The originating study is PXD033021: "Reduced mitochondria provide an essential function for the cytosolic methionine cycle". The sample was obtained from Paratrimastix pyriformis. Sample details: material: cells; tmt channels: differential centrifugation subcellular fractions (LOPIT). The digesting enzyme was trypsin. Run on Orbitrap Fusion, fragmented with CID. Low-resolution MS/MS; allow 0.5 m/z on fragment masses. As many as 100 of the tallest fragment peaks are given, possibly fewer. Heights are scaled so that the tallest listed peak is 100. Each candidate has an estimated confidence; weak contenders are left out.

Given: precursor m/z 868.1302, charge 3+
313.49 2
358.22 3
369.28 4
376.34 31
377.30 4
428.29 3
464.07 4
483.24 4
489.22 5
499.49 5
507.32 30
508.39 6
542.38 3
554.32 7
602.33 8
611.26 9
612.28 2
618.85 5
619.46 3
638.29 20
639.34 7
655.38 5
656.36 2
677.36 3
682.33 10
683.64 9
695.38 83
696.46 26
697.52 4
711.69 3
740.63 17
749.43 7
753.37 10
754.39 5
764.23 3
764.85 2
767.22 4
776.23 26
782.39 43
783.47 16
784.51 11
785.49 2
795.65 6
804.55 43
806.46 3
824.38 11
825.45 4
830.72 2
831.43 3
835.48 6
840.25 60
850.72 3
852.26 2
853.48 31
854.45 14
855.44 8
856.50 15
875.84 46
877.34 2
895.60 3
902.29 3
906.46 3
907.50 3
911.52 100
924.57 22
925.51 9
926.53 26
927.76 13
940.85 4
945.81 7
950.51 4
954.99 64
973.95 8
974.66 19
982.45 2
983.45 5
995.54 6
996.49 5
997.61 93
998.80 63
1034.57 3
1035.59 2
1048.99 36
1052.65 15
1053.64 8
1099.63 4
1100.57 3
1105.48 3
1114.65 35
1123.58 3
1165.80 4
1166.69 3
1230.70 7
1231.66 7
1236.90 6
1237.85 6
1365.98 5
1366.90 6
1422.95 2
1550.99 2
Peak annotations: 358.22: b1 | 376.34: y1 | 377.30: y1 iso1 | 507.32: y2 | 508.39: y2 iso1 | 542.38: b3 | 619.46: y12^2 | 638.29: y3 | 639.34: y3 iso1 | 655.38: b4 | 656.36: b4 iso1 | 677.36: y4-18 | 683.64: b12^2 or y13^2 | 695.38: y4 | 696.46: y4 iso1 | 740.63: b14^2 | 776.23: b15^2 | 782.39: y5 | 783.47: y5 iso1 | 804.55: b16^2 | 835.48: y6-18 | 840.25: b17^2 | 853.48: y6 | 854.45: y6 iso1 | 875.84: b18^2 | 906.46: y7-18 | 924.57: y7 | 925.51: y7 iso1 | 926.53: b7 | 954.99: b20^2 | 974.66: y20^2 | 995.54: y8 | 997.61: b8 | 998.80: b8 iso1 | 1034.57: y9-18 | 1048.99: b22^2 | 1052.65: y9 | 1053.64: y9 iso1 | 1123.58: y10 | 1165.80: b10 | 1166.69: b10 iso1 | 1550.99: b15
Leading candidate: [TMT6plex]-QLALEAAAPAAEGGAGAAASGMMK[TMT6plex] (very high, 99%)
Calculated mass: 2601.3660 Da
Mass error: +1.0 ppm
Protein: V-type proton ATPase subunit D 1 (PAPYR_7189, A0ABQ8UDL9)
Position in protein: 211-234
Taxon: Paratrimastix pyriformis
Observed mass: 2601.369 Da
Order not fixed by the main ion series: L2-A3, E5-A7, P9-A10, A11-E12